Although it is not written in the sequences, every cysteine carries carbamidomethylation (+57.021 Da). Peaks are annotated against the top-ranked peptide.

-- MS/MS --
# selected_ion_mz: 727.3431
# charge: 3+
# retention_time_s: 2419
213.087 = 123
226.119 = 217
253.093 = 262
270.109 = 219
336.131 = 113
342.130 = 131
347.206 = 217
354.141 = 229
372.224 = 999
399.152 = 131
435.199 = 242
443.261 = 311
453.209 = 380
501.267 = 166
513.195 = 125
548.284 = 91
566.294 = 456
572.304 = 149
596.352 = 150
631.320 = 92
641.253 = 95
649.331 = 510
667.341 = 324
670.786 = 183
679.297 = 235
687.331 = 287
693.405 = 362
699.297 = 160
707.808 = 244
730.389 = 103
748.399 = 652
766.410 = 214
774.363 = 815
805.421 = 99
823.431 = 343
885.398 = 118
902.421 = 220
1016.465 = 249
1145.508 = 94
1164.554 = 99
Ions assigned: int(PD) (213.087), int(PQ) (226.119), b2 (253.093), int(GPD) (270.109), b3-H2O (336.131), int(PDE) (342.130), b3 (354.141), y3 (372.224), int(GPDE) (399.152), b4-H2O (435.199), y4 (443.261), b4 (453.209), b5-H2O (548.284), b5 (566.294), y5 (572.304), b6-H2O (649.331), b6 (667.341), y12-NH3^2 (670.786), y12^2 (679.297), y6 (687.331), y13-NH3^2 (699.297), y13^2 (707.808), b7-H2O (748.399), b7 (766.410), y7 (774.363), b8-H2O (805.421), b8 (823.431), y8-NH3 (885.398), y8 (902.421), y9 (1016.465), y10 (1145.508), b11 (1164.554)
ID: DHTVITVGPDENQSDEAPQK - secure, 99%
Molecular formula: C90H142N26O37
Share of listed intensity explained: 87%
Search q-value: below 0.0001
Measured neutral mass: 2179.007 Da

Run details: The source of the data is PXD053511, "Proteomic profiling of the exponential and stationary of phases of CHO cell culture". The sample was sourced from Cricetulus griseus. The sample: strain: CHO-K1GS (non-antibody producing); material: cell pellet; medium: CD FortiCHO with 4 mM L-glutamine; treatment: cycloheximide before harvest; dose: 100 µg/ml for 5 min; time: 96 h (exponential phase). Protease: trypsin. The spectra come from Orbitrap Eclipse, and fragmentation was by HCD.